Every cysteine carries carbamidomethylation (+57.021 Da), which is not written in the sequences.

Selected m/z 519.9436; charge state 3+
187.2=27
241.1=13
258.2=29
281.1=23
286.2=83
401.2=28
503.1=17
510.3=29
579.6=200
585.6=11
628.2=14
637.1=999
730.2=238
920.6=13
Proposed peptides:
* VWDPVSEIKDIEK - 90%
Chemical formula: C71H112N16O23 | Theoretical neutral mass: 1556.8086 Da | Explained intensity: 90% | Bonds covered: 3 of 12 | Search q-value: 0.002
Fragment matches:
  286.2 b2
  401.2 b3
  579.6 y10^2
  637.1 y11^2
  730.2 y12^2

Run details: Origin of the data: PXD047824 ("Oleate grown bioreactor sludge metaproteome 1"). Experimental condition: organism: bioreactor sludge microbial community; material: anaerobic bioreactor sludge; treatment: oleate (C18:1); medium: oleate; extract: SDS-PAGE gel fraction, trypsin digest; method: nanoLC-MS/MS, LTQ-Orbitrap. Digestion of the proteins employed trypsin. Fragmentation used: CID. Fragment masses are of low resolution, good to about 0.5 m/z.